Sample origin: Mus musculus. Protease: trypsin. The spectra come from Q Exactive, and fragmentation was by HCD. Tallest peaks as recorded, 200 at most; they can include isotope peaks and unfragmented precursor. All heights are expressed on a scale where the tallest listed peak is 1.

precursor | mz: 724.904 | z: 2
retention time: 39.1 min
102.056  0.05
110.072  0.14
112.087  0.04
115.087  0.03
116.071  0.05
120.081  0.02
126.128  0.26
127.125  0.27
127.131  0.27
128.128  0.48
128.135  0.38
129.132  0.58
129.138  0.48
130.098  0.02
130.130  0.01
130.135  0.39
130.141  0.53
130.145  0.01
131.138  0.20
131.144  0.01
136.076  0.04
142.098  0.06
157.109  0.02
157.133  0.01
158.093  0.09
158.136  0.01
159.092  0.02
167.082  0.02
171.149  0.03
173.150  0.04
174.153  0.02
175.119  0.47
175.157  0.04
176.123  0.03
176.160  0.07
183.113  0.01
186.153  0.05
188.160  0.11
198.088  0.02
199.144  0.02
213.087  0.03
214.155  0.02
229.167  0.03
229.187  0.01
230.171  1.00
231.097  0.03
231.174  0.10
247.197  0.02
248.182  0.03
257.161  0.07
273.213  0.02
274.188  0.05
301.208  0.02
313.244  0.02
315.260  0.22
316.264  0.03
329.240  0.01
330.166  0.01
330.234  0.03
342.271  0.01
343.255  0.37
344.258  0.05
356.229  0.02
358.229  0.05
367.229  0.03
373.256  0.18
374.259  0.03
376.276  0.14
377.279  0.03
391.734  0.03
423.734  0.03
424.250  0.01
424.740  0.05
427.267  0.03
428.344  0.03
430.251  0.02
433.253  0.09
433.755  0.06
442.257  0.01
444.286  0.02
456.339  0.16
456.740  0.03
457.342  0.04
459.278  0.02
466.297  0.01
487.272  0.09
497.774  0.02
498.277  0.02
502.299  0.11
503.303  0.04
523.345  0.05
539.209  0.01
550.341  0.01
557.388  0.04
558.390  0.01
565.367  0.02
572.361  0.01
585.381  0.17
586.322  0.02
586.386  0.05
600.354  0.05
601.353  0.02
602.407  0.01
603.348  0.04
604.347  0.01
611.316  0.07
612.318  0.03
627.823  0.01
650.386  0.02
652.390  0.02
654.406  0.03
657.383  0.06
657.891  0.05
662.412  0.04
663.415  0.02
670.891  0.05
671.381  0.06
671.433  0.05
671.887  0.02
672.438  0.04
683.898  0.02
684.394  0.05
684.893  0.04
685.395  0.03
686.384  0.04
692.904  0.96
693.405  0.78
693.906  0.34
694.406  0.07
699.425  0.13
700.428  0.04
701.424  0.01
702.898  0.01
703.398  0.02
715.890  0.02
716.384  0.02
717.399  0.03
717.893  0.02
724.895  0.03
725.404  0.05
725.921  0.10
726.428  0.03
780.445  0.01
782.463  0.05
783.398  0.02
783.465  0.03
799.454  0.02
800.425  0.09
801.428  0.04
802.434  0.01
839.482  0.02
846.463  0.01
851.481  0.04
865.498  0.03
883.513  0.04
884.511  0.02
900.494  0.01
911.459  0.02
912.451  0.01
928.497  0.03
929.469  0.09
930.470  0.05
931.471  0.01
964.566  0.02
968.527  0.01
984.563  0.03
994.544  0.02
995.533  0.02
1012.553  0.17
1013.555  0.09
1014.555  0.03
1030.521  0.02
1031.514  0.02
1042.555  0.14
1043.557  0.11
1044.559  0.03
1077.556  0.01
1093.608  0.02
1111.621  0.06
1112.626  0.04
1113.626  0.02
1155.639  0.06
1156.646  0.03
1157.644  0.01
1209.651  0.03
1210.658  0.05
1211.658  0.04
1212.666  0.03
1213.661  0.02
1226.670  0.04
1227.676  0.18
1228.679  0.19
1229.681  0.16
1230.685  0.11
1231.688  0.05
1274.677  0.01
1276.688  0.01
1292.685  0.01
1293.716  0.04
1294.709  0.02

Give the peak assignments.
175.119 -> y1; 274.188 -> y2; 373.256 -> y3; 502.299 -> y4; 603.348 -> y5; 343.255 -> b1; 456.339 -> b2; 585.381 -> b3; 699.425 -> b4; 846.463 -> b5; 1274.677 -> b9; 157.109 -> y1-H2O; 158.093 -> y1-NH3; 257.161 -> y2-NH3; 356.229 -> y3-NH3; 586.322 -> y5-NH3; 686.384 -> y6-CH4SO; 800.425 -> y7-CH4SO; 929.469 -> y8-CH4SO; 1042.555 -> y9-CH4SO; 782.463 -> b5-CH4SO; 883.513 -> b6-CH4SO; 1012.553 -> b7-CH4SO; 1111.621 -> b8-CH4SO; 315.260 -> a1; 428.344 -> a2; 557.388 -> a3; 671.433 -> a4; 692.904 -> precursor-CH4SO++; 330.166 -> internal TEV; 102.056 -> imm E; 112.087 -> imm R-NH3; 230.171 -> cleaved tag; 126.128 -> reporter; 127.125 -> reporter; 127.131 -> reporter; 128.128 -> reporter; 128.135 -> reporter; 129.132 -> reporter; 129.138 -> reporter; 130.130 -> reporter; 130.135 -> reporter; 130.141 -> reporter; 130.145 -> reporter; 131.138 -> reporter; 131.144 -> reporter; 176.123 -> y1 iso1; 231.174 -> cleaved tag iso1; 316.264 -> a1 iso1; 344.258 -> b1 iso1; 374.259 -> y3 iso1; 457.342 -> b2 iso1; 503.303 -> y4 iso1; 558.390 -> a3 iso1; 586.386 -> b3 iso1; 604.347 -> y5 iso1; 672.438 -> a4 iso1; 693.405 -> precursor-CH4SO++ iso1; 693.906 -> precursor-CH4SO++ iso2; 694.406 -> precursor-CH4SO++ iso3; 700.428 -> b4 iso1; 783.465 -> b5-CH4SO iso1; 801.428 -> y7-CH4SO iso1; 802.434 -> y7-CH4SO iso2; 884.511 -> b6-CH4SO iso1; 930.470 -> y8-CH4SO iso1; 931.471 -> y8-CH4SO iso2; 1013.555 -> b7-CH4SO iso1; 1014.555 -> b7-CH4SO iso2; 1043.557 -> y9-CH4SO iso1; 1044.559 -> y9-CH4SO iso2; 1112.626 -> b8-CH4SO iso1; 1113.626 -> b8-CH4SO iso2

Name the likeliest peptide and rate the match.
[+229.1629]-LLENM[+15.9949]TEVVR [0.99]

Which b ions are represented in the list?
b1, b2, b3, b4, b5 and b9.

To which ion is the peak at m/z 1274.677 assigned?
Ion: b9. m/z: 1274.677. Corresponds to the first 9 residues (LLENMTEVV), charge 1+.

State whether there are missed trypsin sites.
None present.